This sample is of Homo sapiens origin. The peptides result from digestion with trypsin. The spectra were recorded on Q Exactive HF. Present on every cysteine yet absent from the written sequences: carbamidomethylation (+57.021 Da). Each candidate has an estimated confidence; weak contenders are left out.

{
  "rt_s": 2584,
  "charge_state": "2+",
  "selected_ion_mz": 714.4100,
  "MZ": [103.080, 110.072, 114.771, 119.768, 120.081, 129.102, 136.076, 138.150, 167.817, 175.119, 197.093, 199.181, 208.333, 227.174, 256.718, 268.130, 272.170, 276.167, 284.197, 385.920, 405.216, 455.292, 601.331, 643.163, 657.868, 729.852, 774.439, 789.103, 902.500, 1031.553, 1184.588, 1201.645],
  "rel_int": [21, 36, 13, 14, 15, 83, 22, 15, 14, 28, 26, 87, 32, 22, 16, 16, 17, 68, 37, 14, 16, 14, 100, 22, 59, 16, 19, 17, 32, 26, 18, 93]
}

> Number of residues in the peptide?
A total of 12 residues.

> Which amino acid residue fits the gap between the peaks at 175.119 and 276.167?
The gap equals 101.048 and corresponds to threonine (T), which has a residue mass of 101.048.

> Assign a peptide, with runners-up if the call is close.
1) ILGLEQQLKETR (very likely)

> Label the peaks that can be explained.
175.12	y1
199.18	a2
227.17	b2
276.17	y2
284.20	b3
405.22	y3
601.33	y10^2
657.87	y11^2
774.44	y6
902.50	y7
1031.55	y8
1201.65	y10

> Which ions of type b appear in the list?
b2 and b3.

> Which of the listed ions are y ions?
y1, y2, y3, y6, y7, y8, y10 and y11.

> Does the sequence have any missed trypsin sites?
Number missed: 1, directly after K9.

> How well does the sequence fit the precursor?
Referenced to the computed m/z of 714.4145, the error is -6.3 ppm.